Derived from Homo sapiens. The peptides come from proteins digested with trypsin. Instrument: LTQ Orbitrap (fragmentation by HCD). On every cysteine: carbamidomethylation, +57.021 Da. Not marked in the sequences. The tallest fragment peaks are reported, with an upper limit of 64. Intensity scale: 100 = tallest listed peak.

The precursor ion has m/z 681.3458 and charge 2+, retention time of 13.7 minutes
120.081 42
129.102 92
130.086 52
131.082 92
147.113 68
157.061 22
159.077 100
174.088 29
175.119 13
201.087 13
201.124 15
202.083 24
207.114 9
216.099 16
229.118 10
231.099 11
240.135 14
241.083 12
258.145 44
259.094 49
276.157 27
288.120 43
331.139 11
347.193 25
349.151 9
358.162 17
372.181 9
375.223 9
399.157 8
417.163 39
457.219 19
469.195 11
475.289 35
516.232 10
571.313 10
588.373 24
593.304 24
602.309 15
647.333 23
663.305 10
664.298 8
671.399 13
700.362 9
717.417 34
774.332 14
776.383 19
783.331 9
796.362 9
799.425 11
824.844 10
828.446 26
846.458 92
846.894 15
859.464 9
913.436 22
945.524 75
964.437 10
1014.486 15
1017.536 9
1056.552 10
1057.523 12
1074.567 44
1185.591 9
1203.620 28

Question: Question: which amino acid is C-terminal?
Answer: Lysine, i.e. K.

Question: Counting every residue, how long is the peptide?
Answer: It contains 12 residues.

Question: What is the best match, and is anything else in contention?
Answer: SAEEVEEIKAEK, probability 0.99

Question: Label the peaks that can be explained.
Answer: [(129.102, "y1-H2O"), (130.086, "y1-NH3"), (131.082, "a2"), (147.113, "y1"), (159.077, "b2"), (201.087, "int. AE"), (201.124, "int. EV-CO"), (229.118, "int. EV"), (231.099, "int. EE-CO"), (241.083, "int. EE-H2O"), (258.145, "y2-H2O"), (259.094, "int. EE"), (276.157, "y2"), (288.120, "b3"), (347.193, "y3"), (358.162, "int. EEV"), (417.163, "b4"), (475.289, "y4"), (516.232, "b5"), (588.373, "y5"), (593.304, "y10-H2O++"), (602.309, "y10++"), (717.417, "y6"), (828.446, "y7-H2O"), (846.458, "y7"), (945.524, "y8"), (1056.552, "y9-H2O"), (1074.567, "y9"), (1185.591, "y10-H2O"), (1203.620, "y10")]